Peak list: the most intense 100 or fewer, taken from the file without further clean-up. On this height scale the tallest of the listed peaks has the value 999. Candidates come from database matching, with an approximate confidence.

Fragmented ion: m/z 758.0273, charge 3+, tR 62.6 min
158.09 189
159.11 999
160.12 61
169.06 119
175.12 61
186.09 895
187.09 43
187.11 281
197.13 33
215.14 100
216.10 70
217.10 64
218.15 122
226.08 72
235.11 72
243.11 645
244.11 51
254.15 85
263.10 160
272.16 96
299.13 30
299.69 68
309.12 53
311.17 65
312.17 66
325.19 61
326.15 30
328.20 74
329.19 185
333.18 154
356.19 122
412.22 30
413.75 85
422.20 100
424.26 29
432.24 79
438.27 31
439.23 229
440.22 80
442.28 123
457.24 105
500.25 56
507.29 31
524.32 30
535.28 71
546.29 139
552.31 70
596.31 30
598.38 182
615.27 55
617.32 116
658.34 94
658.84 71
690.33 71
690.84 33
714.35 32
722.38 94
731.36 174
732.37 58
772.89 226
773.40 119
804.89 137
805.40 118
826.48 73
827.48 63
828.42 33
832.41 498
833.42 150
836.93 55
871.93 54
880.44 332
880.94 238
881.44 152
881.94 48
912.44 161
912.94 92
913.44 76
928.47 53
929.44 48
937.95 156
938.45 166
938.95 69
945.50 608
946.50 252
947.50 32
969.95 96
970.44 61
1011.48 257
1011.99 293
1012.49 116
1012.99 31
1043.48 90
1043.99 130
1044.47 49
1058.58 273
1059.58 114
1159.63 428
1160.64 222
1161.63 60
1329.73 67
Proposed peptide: SVFDSQTQYQM[+15.9949]DIDRLPGR (high, 99%)
PTMs: oxidation on M11; Elemental formula: C96H150N28O34S; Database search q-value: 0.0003; Taxon: Dreissena polymorpha
Annotation: 158.09 y_1-NH3, 159.11 a_2, 160.12 a_2 13C, 175.12 y_1, 187.11 b_2, 299.69 y_5++, 312.17 y_3-NH3, 329.19 y_3, 413.75 y_7++, 442.28 y_4, 500.25 internal-DIDR, 598.38 y_5, 658.34 y_11-CH4SO++, 658.84 y_11-CH4SO++ 13C, 690.33 y_11++, 690.84 y_11++ 13C, 772.89 y_13-CH4SO++, 773.40 y_13-CH4SO++ 13C, 804.89 y_13++, 805.40 y_13++ 13C, 826.48 y_7, 880.44 y_15-CH4SO++, 880.94 y_15-CH4SO++ 13C, 881.44 y_15-CH4SO++ 13C2, 912.44 y_15++, 912.94 y_15++ 13C, 913.44 y_15++ 13C2, 937.95 y_16-CH4SO++, 938.45 y_16-CH4SO++ 13C, 938.95 y_16-CH4SO++ 13C2, 969.95 y_16++, 1011.48 y_17-CH4SO++, 1011.99 y_17-CH4SO++ 13C, 1012.49 y_17-CH4SO++ 13C2, 1012.99 y_17-CH4SO++ 13C3, 1043.48 y_17++, 1043.99 y_17++ 13C
Looks chimeric with: NAGLTILTNANVDAK/2 at m/z 757.91, with 186.09 b_2, 218.15 y_2, 243.11 b_3, 333.18 y_3, 356.19 b_4, 432.24 y_4, 457.24 b_5, 546.29 y_5, 617.32 y_6, 731.36 y_7, 832.41 y_8, 945.50 y_9, 1058.58 y_10, 1159.63 y_11, 1329.73 y_13

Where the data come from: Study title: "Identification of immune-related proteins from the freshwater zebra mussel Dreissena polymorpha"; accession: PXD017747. The sample was sourced from Dreissena polymorpha. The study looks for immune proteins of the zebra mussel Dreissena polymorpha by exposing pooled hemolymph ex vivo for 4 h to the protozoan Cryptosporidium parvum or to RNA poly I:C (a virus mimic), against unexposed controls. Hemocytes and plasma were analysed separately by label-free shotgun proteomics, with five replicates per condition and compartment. The proteins had been digested by trypsin. Mass spectrometer: Q Exactive HF.